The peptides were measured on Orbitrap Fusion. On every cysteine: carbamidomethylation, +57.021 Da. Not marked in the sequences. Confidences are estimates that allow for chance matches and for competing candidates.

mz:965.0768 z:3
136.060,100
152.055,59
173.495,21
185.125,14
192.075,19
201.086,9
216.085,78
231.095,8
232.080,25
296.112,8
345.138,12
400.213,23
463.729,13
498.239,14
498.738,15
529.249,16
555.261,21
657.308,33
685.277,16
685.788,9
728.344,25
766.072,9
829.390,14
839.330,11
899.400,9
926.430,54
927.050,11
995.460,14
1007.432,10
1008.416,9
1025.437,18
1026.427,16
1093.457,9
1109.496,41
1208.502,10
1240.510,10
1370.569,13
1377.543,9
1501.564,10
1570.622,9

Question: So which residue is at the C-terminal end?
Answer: R, that is, arginine.

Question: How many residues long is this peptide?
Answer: It contains 26 residues.

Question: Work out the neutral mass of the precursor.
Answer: Neutral mass: 2892.209 Da; formula: (m/z − 1.00728) × 3.

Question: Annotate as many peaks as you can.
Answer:
y1 185.125
y3 400.213
y4 529.249
y5 657.308
y6 728.344
y7 829.390
y8 926.430
y8++ 463.729
y9 1093.457
b2 201.086
b8 839.330
b10 1025.437
b12 1240.510
b13++ 685.277
y9-H3PO4 995.460
y9-H3PO4++ 498.239
y10-H3PO4 1109.496
y10-H3PO4++ 555.261
b10-H2O 1007.432
b15-NH3 1570.622
internal ET 231.095
internal SQE 345.138
y9-H3PO4++ isotope 498.738
b13++ isotope 685.788
b10 isotope 1026.427

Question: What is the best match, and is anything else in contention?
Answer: AETEEAAHSVSQEMSVNS(ph)PTAQESQR(+10)
Confidence in the match: 99%

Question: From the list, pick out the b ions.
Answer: b2, b8, b10, b12 and b13.

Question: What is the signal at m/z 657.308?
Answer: What appears at m/z 657.308 is y5, namely the last 5 residues (QESQR), charge 1+.

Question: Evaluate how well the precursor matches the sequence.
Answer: With a calculated m/z of 965.0776, the error comes to -0.8 ppm.

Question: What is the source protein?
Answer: Zinc finger and BTB domain-containing protein 40 (ZBTB40, Q9NUA8), residues 173 to 198.